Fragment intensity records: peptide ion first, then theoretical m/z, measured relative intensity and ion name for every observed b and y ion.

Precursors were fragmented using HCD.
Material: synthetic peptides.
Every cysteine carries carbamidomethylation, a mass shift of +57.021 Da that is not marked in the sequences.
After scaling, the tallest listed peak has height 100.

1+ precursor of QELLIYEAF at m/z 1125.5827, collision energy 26
166.086   1 y1; 237.123   2 y2; 258.108   15 b2;
366.166   3 y3; 371.193   50 b3; 484.277   100 b4;
529.229   8 y4; 597.361   58 b5; 642.313   8 y5;
755.397   4 y6; 760.424   22 b6; 868.482   3 y7;
889.467   28 b7; 960.504   24 b8

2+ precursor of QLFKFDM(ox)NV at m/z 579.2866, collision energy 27
118.086   14 y1; 232.129   30 y2; 242.150   32 b2;
379.165   11 y3; 389.218   8 b3; 463.726   4 b7^2;
494.192   5 y4; 520.747   28 b8^2; 641.260   10 y5;
769.355   26 y6; 779.409   3 b6; 916.423   100 y7;
926.444   16 b7; 1029.507   11 y8; 1040.487   4 b8

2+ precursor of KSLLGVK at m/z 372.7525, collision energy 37
147.113   100 y1; 216.134   7 b2; 246.181   27 y2;
303.203   67 y3; 329.218   5 b3; 416.287   40 y4;
442.302   9 b4; 499.324   5 b5; 529.371   9 y5;
598.392   4 b6; 616.403   27 y6